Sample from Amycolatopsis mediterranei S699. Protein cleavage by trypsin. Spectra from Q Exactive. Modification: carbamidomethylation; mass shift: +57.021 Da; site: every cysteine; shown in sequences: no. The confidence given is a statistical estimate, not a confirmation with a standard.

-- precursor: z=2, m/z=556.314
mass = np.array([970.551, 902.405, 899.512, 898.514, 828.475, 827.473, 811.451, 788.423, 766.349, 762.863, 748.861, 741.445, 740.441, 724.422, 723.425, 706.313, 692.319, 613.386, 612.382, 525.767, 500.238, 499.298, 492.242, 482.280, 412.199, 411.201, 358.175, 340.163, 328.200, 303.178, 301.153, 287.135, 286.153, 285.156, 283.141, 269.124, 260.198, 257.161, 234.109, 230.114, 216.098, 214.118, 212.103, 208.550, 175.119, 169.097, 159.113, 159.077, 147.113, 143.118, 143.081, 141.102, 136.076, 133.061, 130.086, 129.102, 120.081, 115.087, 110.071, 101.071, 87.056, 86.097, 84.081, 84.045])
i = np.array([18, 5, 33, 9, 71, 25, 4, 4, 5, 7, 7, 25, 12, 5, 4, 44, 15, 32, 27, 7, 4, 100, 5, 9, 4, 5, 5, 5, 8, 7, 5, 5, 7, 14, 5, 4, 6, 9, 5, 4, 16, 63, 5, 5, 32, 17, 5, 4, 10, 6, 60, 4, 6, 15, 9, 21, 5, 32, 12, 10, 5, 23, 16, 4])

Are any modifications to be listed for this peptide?
Nope.

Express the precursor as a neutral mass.
1110.613 Da = 2 × (m/z − 1.00728).

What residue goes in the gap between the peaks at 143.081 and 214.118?
The spacing comes out at 71.037. That corresponds to alanine (A), residue mass 71.037.

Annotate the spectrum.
{"84.045": "imm(Q-NH3)", "86.097": "imm(L/I)", "101.071": "imm(Q)", "115.087": "a2", "143.081": "b2", "159.077": "internal AS", "175.119": "y1", "212.103": "internal AAS-H2O", "214.118": "b3", "216.098": "internal SQ", "230.114": "internal AAS", "257.161": "a4", "269.124": "internal ASQ-H2O", "285.156": "b4", "286.153": "y2-NH3", "287.135": "internal ASQ", "301.153": "internal AAAS", "303.178": "y2", "358.175": "internal AASQ", "499.298": "y4", "612.382": "y5", "740.441": "y6", "827.473": "y7", "898.514": "y8"}

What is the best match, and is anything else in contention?
AAAASQIPVQR
Confidence: 0.99
Other contenders: n/a

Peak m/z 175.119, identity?
The ion y1 gives the peak at m/z 175.119; it corresponds to the last residue (R), charge 1+.